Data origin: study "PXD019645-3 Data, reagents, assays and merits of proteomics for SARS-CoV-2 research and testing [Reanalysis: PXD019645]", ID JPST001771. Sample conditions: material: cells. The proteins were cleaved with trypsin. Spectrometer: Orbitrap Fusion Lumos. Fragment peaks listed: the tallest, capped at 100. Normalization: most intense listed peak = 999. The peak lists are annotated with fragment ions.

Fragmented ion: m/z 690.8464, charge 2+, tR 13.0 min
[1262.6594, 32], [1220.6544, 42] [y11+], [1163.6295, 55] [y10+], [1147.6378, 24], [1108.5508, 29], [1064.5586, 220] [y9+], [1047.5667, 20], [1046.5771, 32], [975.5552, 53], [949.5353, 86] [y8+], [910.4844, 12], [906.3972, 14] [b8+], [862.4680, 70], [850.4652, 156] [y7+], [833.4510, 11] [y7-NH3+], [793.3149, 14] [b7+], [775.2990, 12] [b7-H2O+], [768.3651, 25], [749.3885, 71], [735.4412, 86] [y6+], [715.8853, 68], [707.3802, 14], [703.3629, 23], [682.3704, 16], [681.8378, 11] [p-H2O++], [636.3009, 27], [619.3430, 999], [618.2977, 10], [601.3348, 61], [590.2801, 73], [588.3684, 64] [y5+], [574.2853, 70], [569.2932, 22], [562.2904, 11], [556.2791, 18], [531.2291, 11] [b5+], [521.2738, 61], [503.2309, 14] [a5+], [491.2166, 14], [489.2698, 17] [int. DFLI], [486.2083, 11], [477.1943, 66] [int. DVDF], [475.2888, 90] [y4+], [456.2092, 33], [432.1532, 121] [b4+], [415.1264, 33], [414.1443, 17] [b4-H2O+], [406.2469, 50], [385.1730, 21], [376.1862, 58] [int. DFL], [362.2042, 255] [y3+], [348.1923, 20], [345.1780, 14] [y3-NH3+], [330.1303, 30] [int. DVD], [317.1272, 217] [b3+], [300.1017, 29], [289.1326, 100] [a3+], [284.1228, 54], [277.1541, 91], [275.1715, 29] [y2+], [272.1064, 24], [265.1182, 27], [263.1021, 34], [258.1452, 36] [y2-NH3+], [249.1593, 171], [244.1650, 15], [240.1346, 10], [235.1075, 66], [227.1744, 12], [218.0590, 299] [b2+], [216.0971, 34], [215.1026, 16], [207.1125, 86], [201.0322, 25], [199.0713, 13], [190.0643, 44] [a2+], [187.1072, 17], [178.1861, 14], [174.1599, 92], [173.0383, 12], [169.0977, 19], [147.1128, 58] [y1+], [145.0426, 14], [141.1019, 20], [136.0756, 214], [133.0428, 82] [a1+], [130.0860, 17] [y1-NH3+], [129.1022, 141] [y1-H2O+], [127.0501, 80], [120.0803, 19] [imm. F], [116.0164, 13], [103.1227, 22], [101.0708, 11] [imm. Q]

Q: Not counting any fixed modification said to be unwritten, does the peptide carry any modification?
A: Yes, the following: carbamidomethylation on C1.

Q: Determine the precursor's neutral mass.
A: Neutral mass: 1379.678 Da; formula: (m/z − 1.00728) × 2.

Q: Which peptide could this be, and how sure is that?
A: C(cam)GVDVDFLISQK 99%